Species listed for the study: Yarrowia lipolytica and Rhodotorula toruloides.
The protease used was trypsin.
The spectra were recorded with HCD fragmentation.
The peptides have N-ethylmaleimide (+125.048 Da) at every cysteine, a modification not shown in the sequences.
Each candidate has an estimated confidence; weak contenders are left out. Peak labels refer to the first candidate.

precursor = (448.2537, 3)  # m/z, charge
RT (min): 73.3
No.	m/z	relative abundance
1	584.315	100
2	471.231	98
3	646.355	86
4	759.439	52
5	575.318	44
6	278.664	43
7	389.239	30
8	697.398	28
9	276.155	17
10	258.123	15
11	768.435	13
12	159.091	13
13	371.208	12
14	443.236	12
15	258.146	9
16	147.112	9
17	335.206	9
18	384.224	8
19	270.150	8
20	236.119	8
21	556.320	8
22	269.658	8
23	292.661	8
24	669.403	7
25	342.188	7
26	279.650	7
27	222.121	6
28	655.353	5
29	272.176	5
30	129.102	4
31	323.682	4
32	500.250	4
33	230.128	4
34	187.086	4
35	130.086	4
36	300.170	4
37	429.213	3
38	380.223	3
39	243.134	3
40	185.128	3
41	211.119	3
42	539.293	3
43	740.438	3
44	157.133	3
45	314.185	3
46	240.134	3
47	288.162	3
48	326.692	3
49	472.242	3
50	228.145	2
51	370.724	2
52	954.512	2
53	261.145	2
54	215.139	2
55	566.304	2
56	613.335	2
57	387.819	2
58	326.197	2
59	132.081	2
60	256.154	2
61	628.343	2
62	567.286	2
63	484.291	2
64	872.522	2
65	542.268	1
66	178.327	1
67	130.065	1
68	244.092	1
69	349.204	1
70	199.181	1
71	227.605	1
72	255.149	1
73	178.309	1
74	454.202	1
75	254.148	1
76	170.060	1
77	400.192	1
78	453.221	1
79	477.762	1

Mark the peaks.
y1 147.112 | y2 276.155 | y3 389.239 | y4 575.318 | y4(2+) 288.162 | y5 646.355 | y5(2+) 323.682 | y6 759.439 | y6(2+) 380.223 | y7 872.522 | b2 228.145 | b3 342.188 | b4 471.231 | b4(2+) 236.119 | b5 584.315 | b5(2+) 292.661 | b6 697.398 | b6(2+) 349.204 | b7 768.435 | b8 954.512 | b8(2+) 477.762 | y1-H2O 129.102 | y1-NH3 130.086 | y2-H2O 258.146 | y4-NH3(2+) 279.650 | y5-H2O 628.343 | b2-NH3 211.119 | b4-H2O 453.221 | b4-NH3 454.202 | b4-NH3(2+) 227.605 | b5-H2O 566.304 | b5-NH3 567.286 | a4 443.236 | a5 556.320 | a6 669.403 | a7 740.438 | int. LA-CO 157.133 | int. LA 185.128 | int. EL-CO 215.139 | int. AW-CO 230.128 | int. EL 243.134 | int. NE 244.092 | int. AW 258.123 | int. WL-CO 272.176 | int. WL 300.170 | int. LAW 371.208 | int. RNE 400.192 | int. WLE 429.213 | int. LLAW 484.291 | int. AWLE 500.250 | imm W 159.091

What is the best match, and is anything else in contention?
ARNELLAWLEK
P(correct): 99%

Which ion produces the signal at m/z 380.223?
Peak at m/z 380.223, assigned y6(2+): the last 6 residues (LAWLEK), charge 2+.

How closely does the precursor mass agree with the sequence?
Theory gives m/z 448.2541; the error is then -0.9 ppm.